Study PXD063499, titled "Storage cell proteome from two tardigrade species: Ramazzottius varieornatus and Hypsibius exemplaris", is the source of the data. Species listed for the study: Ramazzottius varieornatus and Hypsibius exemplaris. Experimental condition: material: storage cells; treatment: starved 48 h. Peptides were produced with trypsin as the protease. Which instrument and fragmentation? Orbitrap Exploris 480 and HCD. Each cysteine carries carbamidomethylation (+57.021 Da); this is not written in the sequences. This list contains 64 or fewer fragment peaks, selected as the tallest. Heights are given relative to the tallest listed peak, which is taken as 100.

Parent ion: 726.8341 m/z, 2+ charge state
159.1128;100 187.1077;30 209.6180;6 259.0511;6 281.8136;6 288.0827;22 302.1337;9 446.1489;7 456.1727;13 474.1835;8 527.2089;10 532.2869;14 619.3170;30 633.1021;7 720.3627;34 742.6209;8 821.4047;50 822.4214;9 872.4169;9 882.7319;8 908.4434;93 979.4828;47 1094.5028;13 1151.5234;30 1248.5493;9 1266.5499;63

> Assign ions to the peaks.
532.29 y5; 619.32 y6 +S; 720.36 y7 +T; 821.40 y8 +T; 908.44 y9 +S; 979.48 y10 +A; 1094.50 y11 +D; 1151.52 y12 +G; 1266.55 y13 +D; 187.11 b2 +SV; 302.13 b3 +D; 474.18 b5 +GD; 1248.55 y13-H2O; 456.17 b5-H2O; 527.21 b6-H2O; 159.11 a2; 288.08 int(DGD)

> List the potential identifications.
SVDGDASTTSGQTAR - 0.99

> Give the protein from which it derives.
Reelin domain-containing protein (RvY_09979, A0A1D1VB89, Ramazzottius varieornatus), residues 1054 to 1068.

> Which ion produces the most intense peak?
At m/z 159.1128 the ion is a2, which denotes the first 2 residues (SV), charge 1+, minus CO.

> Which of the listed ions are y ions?
y5, y6, y7, y8, y9, y10, y11, y12 and y13.

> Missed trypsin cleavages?
None were missed.